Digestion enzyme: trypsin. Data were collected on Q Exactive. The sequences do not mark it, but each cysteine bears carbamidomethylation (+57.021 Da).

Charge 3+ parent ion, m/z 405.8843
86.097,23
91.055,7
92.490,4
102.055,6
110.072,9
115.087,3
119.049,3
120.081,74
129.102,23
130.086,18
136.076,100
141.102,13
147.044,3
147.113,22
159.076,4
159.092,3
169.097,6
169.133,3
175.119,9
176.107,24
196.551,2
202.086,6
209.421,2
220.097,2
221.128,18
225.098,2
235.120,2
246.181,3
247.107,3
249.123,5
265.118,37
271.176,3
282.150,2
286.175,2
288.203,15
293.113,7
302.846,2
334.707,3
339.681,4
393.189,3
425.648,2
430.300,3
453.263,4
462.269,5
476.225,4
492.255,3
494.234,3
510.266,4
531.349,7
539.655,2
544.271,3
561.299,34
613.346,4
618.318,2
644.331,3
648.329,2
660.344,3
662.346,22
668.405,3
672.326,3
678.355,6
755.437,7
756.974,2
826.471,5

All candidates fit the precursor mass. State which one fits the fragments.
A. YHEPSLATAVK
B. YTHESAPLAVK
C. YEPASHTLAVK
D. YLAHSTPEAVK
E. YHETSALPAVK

The answer is YEPASHTLAVK, option C.

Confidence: very high, 99%
Annotation: {"Imm-L/I": 86.097, "Imm-E": 102.055, "Imm-H": 110.072, "y1-H2O": 129.102, "y1-NH3": 130.086, "Imm-Y": 136.076, "int. PA-CO": 141.102, "y1": 147.113, "int. AS": 159.076, "int. PA": 169.097, "int. SH": 225.098, "y2": 246.181, "a2": 265.118, "int. TLA": 286.175, "b2": 293.113, "y6(2+)": 334.707, "int. PASH": 393.189, "y4": 430.300, "y9-H2O(2+)": 453.263, "y9(2+)": 462.269, "int. PASHT": 494.234, "y5": 531.349, "y6": 668.405, "y7": 755.437, "y8": 826.471}